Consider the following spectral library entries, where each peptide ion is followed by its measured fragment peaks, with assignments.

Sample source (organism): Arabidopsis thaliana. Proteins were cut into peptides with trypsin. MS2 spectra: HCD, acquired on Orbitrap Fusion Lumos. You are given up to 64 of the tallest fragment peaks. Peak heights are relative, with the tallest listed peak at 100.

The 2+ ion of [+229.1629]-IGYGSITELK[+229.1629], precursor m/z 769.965
110.0711, 51
175.1189, 11
176.1597, 5
178.3122, 63
230.1701, 70 whole tag
315.2596, 30 a_1
343.2543, 29 b_1
376.2758, 38 y_1
400.2759, 18 b_2
401.2264, 36
401.2872, 6
402.2561, 6
428.7482, 14
429.7389, 14
437.7530, 13
442.7454, 54
451.7506, 35
478.2820, 14
478.7839, 16
489.3602, 27 y_2
492.2799, 10
535.3438, 11 a_3
535.7974, 6
536.2952, 7
549.8002, 5
558.3065, 14
563.3414, 16 b_3
565.3191, 39
618.4025, 10 y_3
620.3609, 7 b_4
636.3911, 12
658.3878, 11
664.3873, 100
707.3936, 18 b_5
719.4508, 18 y_4
747.9519, 5
760.9575, 20 p-H2O 2+
792.4808, 9 a_6
801.4429, 11
805.4586, 10
820.4718, 10 b_6
892.4885, 13
919.5685, 6 y_6
921.5269, 9 b_7
976.5865, 21 y_7
993.5349, 23
1022.5749, 6 a_8
1050.5654, 29 b_8
1094.5828, 15
1139.6520, 10 y_8
1163.6509, 12 b_9
1173.6167, 5
1181.6648, 6
1191.6370, 50
1196.6725, 59 y_9
1288.6605, 5
1305.6805, 29
1309.7577, 16
1316.6490, 6
1363.7769, 5
1364.7825, 6
1380.7896, 41
1381.7931, 82
1405.7552, 11
Estimated probability: 99%

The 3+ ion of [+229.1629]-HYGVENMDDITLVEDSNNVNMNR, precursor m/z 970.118
175.1188, 14 y_1
178.3078, 51
178.3175, 10
187.1436, 7 internal IT-CO
201.1233, 5
215.1390, 9 internal IT
230.1703, 16 whole tag
248.1816, 5
272.1353, 6 y_2-NH3
289.1617, 8 y_2
329.6974, 10
343.6956, 6 b_4 2+
367.2293, 20 b_1
376.2764, 9
408.2160, 7 b_5 2+
420.2032, 8 y_3
465.2379, 48 b_6 2+
517.2202, 6 y_4-NH3
530.2935, 16 b_2
530.7600, 11 b_7 2+
531.2598, 11 b_7 2+ 13C
534.2462, 24 y_4
579.7595, 8 b_8-NH3 2+
587.3145, 18 b_3
588.2723, 21 b_8 2+
633.3144, 7 y_5
636.7813, 8 b_9-H2O 2+
637.2750, 23 b_9-NH3 2+
645.7859, 100 b_9 2+
658.3892, 6 a_4
686.3839, 21 b_4
688.8318, 7
702.3260, 7 b_10 2+
707.3948, 9
708.3958, 16
731.3440, 8
735.3392, 10
743.8466, 31 b_11-H2O 2+
744.3478, 45 b_11-H2O 2+ 13C
747.3582, 6 y_6
752.8525, 7 b_11 2+
753.3522, 7 y_13 2+
815.4260, 24 b_5
843.4641, 22
861.3988, 9 y_7
870.4561, 8
871.4594, 50
927.5537, 5
929.4678, 17 b_6
942.5325, 10
948.4330, 37 y_8
1046.4402, 8 y_9-NH3
1060.5062, 7 b_7
1063.4596, 27 y_9
1174.4979, 6 y_10-H2O
1175.5006, 12
1176.5281, 10
1192.5018, 47 y_10
1274.5438, 9 y_11-NH3
1290.5613, 30 b_9
1291.5675, 59 y_11
1404.6521, 16 y_12
1487.6969, 7
1505.7025, 15 y_13
Estimated probability: 99%

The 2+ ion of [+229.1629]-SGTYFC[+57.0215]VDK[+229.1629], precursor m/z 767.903
136.0758, 8 imm Y
173.1499, 6
175.1192, 4
175.1565, 4
176.1599, 5
178.3104, 26
188.1597, 5
230.1705, 100 whole tag
248.1812, 11
289.2077, 8 a_1
301.2083, 5
317.2030, 18 b_1
374.2249, 9 b_2
376.2767, 95 y_1
416.2353, 19
447.2779, 6 a_3
463.3090, 6
475.2727, 20 b_3
491.3037, 18 y_2
529.3204, 11
590.3727, 10 y_3
610.3411, 14 a_4
633.3782, 5
638.3367, 22 b_4
639.3707, 7
642.4034, 9
647.4314, 5
659.3945, 5
722.4030, 4
740.4171, 4
745.8917, 8
750.4031, 23 y_4
757.4102, 10 a_5
758.9022, 13 p-H2O 2+
762.4233, 6
765.4200, 5
773.4442, 6
779.4159, 6
785.4055, 21 b_5
828.9515, 5
864.4697, 5
887.5056, 4
893.4622, 12
897.4721, 23 y_5
902.4872, 7
917.4410, 8 a_6
945.4350, 21 b_6
1006.5475, 6
1016.5132, 5 a_7
1030.5496, 5
1044.5007, 9 b_7
1060.5365, 14 y_6
1073.0934, 5
1119.6266, 7
1159.5327, 52 b_8
1161.5848, 6 y_7
1177.5487, 12
1218.6033, 14 y_8
1234.6605, 5
1305.6414, 17
1359.6600, 9
1362.6772, 4
1376.6855, 30
1377.6804, 65
Estimated probability: 99%

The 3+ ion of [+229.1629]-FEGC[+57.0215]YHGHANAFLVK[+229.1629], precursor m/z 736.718
110.0713, 52 imm H
136.0760, 11 imm Y
155.0816, 14
167.0928, 15
178.3039, 22
178.3135, 100
195.0878, 14
215.0666, 12
230.1706, 47 whole tag
270.1103, 11
376.2766, 68 y_1
394.1845, 13 internal HANA
430.2869, 16
468.3892, 9
475.3452, 47 y_2
498.2352, 17
506.2820, 16 b_2
512.2325, 27 b_6 2+
540.7448, 21 b_7 2+
541.2473, 23 b_7 2+ 13C
561.8895, 10
565.3412, 11
576.3349, 15
588.4308, 27 y_3
595.2768, 68
609.2745, 32 b_8 2+
609.7748, 62
644.7911, 22 b_9 2+
645.2948, 25 b_9 2+ 13C
652.3462, 10
655.3998, 48
679.3035, 12
688.3169, 14
695.3378, 13 a_4
701.8139, 37 b_10 2+
702.3167, 55 b_10 2+ 13C
715.3271, 10
723.3345, 50 b_4
731.0502, 15 p-NH3 3+
806.5352, 28 y_5
809.4736, 31
811.3691, 22
822.4016, 29
827.3390, 9
858.3985, 12 b_13-H2O 2+
859.4047, 14
867.9158, 10
880.5519, 24
886.3965, 31 b_5
893.4392, 12
908.5430, 70
920.5789, 35 y_6
964.4838, 14
991.6176, 34 y_7
995.4587, 14 a_6
1023.4575, 25 b_6
1027.5176, 15
1080.4773, 35 b_7
1378.3953, 11
1846.8141, 10
1956.7007, 13
1957.6287, 27
1957.9930, 23
1959.0546, 14
Estimated probability: 99%